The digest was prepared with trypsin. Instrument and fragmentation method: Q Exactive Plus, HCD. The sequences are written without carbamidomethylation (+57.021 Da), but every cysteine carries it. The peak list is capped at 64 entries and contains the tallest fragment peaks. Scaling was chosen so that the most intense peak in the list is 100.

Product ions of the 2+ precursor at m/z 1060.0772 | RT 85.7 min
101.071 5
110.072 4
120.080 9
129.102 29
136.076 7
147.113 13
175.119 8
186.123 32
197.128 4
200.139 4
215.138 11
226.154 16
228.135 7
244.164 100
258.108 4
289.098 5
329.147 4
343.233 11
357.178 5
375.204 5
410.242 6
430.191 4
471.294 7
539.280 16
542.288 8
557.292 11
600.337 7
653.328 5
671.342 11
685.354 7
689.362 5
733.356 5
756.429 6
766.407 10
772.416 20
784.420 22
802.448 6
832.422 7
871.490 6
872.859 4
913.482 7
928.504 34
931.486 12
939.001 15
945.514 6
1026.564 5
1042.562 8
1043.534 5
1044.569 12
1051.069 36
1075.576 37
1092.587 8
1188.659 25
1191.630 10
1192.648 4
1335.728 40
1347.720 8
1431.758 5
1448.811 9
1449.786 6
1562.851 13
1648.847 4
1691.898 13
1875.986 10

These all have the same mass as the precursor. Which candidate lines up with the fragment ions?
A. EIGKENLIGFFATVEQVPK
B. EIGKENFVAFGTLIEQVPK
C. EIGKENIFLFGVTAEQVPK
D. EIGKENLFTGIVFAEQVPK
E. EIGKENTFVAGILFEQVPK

C
Matched b and y ion counts: 16 for A, 13 for B, 24 for C, 17 for D and 13 for E.

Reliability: 99%
Peak identities:
147.113 y1 +K
244.164 y2 +P
343.233 y3 +V
471.294 y4 +Q
600.337 y5 +E
772.416 y7 +TA
871.490 y8 +V
928.504 y9 +G
1075.576 y10 +F
1188.659 y11 +L
1335.728 y12 +F
1448.811 y13 +I
1562.851 y14 +N
1691.898 y15 +E
939.001 y17++ +GK
557.292 b5
671.342 b6 +N
784.420 b7 +I
931.486 b8 +F
1044.569 b9 +L
1191.630 b10 +F
1347.720 b12 +GV
1648.847 b15 +TAE
1875.986 b17 +QV
129.102 y1-H2O
226.154 y2-H2O
410.242 b4-H2O
539.280 b5-H2O
653.328 b6-H2O
766.407 b7-H2O
913.482 b8-H2O
1026.564 b9-H2O
1431.758 b13-NH3
215.138 a2
1051.069 parent-H2O++
186.123 int. GK
197.128 int. VP
200.139 int. NI-CO
228.135 int. NI
258.108 int. EQ
329.147 int. AEQ
357.178 int. ENI
375.204 int. NIF
430.191 int. TAEQ
101.071 immonium Q
120.080 immonium F